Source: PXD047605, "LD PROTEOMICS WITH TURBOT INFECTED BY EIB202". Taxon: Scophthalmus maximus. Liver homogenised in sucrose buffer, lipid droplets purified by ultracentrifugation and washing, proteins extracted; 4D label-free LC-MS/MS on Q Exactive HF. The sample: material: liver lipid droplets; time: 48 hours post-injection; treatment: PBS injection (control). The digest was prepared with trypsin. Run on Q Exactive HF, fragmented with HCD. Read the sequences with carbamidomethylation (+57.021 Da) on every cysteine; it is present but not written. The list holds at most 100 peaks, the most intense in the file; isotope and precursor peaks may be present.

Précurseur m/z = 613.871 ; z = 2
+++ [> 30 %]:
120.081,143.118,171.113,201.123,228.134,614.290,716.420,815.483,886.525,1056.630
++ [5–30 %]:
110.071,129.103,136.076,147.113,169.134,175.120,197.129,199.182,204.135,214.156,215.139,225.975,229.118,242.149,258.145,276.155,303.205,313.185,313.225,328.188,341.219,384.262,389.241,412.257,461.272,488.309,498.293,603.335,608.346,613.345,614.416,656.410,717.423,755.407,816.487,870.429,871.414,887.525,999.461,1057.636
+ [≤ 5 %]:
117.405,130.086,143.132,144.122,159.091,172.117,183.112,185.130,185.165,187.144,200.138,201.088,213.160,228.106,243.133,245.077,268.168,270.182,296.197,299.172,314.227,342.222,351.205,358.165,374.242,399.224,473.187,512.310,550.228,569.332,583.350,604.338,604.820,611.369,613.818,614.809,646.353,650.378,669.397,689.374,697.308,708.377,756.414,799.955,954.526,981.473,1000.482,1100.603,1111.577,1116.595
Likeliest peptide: AVGLAVLDVIEK (very strong, 99%)
Modified residues: none
Elemental formula: C56H99N13O17
Backbone bonds with an ion: 10 of 11
Stretches of unproven order: A1-V2
Explained peaks:
y1 +K 147.113
y2 +E 276.155
y3 +I 389.241
y4 +V 488.309
y5 +D 603.335
y6 +L 716.420
y7 +V 815.483
y8 +A 886.525
y10 +GL 1056.630
b2 +AV 171.113
b3 +G 228.134
b4 +L 341.219
b5 +A 412.257
y1-H2O 129.103
y1-NH3 130.086
y2-H2O 258.145
a2 143.118
a3 200.138
a4 313.225
a5 384.262
LA internal 185.130
VL-CO internal 185.165
LD-CO internal 201.123
VL internal 213.160
IE-CO internal 215.139
LD internal 229.118
GLA internal 242.149
IE internal 243.133
VGL internal 270.182
VLD internal 328.188
AVLD internal 399.224
a2 isotope 144.122
b2 isotope 172.117
a4 isotope 314.227
b4 isotope 342.222
y5 isotope 604.338
y6 isotope 717.423
y7 isotope 816.487
y8 isotope 887.525
y10 isotope 1057.636